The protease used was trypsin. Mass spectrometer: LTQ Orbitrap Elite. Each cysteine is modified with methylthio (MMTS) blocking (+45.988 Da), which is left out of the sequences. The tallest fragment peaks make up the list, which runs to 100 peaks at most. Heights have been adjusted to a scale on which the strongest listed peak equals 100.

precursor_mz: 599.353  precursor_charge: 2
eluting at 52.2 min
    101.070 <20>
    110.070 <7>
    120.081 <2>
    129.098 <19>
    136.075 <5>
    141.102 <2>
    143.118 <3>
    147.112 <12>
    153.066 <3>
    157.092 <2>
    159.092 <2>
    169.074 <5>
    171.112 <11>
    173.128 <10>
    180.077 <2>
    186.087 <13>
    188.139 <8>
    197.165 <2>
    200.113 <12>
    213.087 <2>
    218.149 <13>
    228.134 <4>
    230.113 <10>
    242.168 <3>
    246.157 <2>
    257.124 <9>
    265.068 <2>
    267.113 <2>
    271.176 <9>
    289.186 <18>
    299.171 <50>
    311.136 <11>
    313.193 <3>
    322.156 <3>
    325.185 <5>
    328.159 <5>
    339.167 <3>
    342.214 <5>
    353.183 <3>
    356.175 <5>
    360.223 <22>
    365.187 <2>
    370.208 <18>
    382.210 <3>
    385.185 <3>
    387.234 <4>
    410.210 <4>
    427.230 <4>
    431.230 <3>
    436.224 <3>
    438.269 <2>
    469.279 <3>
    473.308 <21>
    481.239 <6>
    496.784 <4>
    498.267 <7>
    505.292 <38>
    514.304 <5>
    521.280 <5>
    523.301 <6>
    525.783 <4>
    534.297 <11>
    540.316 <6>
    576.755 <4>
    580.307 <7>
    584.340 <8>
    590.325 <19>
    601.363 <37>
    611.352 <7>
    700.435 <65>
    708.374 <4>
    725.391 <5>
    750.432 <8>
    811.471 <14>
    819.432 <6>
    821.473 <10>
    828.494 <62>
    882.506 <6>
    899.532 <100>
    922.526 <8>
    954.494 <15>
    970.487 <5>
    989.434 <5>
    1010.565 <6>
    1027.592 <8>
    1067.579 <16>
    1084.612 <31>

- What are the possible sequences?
  LGQAQVQLAAAK, high

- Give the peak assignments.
  101.070 [immonium Q] | 143.118 [a2] | 147.112 [y1] | 171.112 [b2] | 186.087 [GQ internal] | 218.149 [y2] | 228.134 [QV internal] | 257.124 [GQA internal] | 271.176 [a3] | 289.186 [y3] | 299.171 [b3] | 328.159 [QAQ internal] | 342.214 [y4-H2O] | 353.183 [b4-NH3] | 360.223 [y4] | 370.208 [b4] | 385.185 [GQAQ internal] | 427.230 [QAQV internal] | 469.279 [QVQL internal] | 473.308 [y5] | 481.239 [b5-NH3] | 498.267 [b5] | 514.304 [y10^2] | 534.297 [y11-NH3^2] | 580.307 [b6-NH3] | 584.340 [y6-NH3] | 601.363 [y6] | 700.435 [y7] | 708.374 [b7-NH3] | 725.391 [b7] | 811.471 [y8-NH3] | 828.494 [y8] | 882.506 [y9-NH3] | 899.532 [y9] | 1010.565 [y10-NH3] | 1027.592 [y10] | 1067.579 [y11-NH3] | 1084.612 [y11]

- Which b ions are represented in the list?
  b2, b3, b4, b5 and b7.

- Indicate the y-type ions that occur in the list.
  y1, y2, y3, y4, y5, y6, y7, y8, y9, y10 and y11.